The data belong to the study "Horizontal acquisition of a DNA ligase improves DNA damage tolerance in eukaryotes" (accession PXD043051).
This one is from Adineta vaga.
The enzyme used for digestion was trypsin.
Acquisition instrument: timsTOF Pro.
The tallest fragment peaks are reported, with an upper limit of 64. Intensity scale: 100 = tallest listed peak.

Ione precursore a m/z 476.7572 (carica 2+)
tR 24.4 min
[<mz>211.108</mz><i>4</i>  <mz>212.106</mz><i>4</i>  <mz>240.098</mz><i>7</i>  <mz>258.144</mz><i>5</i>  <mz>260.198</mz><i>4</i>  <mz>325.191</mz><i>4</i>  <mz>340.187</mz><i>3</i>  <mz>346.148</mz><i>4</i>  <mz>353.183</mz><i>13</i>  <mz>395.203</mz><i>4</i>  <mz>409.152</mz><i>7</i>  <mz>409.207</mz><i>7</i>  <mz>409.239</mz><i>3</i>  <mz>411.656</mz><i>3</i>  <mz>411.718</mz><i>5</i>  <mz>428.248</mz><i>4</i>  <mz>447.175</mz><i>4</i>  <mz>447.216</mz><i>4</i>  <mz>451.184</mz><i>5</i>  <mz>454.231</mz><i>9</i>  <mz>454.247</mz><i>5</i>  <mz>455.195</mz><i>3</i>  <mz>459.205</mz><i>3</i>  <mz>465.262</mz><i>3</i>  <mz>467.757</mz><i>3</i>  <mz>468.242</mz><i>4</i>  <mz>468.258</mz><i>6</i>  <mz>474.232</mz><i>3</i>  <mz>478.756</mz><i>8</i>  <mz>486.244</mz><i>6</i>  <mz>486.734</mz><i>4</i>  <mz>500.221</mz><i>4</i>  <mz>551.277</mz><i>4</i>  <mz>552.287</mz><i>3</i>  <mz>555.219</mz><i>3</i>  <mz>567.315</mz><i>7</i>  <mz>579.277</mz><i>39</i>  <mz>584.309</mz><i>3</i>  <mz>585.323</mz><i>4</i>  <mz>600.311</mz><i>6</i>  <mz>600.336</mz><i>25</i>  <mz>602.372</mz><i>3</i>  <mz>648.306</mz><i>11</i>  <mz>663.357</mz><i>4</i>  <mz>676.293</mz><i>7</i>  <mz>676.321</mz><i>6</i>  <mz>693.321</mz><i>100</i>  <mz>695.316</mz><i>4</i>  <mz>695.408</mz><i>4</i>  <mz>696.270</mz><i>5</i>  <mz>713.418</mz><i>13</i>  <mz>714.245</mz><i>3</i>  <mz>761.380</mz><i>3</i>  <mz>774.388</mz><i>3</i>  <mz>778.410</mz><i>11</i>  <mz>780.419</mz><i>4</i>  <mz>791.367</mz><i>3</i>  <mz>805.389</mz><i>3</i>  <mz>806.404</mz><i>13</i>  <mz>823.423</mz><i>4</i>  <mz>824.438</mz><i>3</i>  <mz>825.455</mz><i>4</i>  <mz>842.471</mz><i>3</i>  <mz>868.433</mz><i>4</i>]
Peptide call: QE(-18.01)LPENLK
Confidence in the match: 0.85
Close rivals: n/a
Calculated monoisotopic mass: 951.5025 Da
Mass error: -2.8 ppm
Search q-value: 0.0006
Assignments: 212.11 a2, 240.10 b2, 260.20 y2, 325.19 a3, 340.19 int LPE, 353.18 b3, 454.23 int LPEN, 467.76 precursor-H2O++, 468.24 precursor-NH3++, 579.28 b5, 600.34 y5, 676.29 b6-NH3, 693.32 b6, 695.41 y6-H2O, 713.42 y6, 778.41 a7, 806.40 b7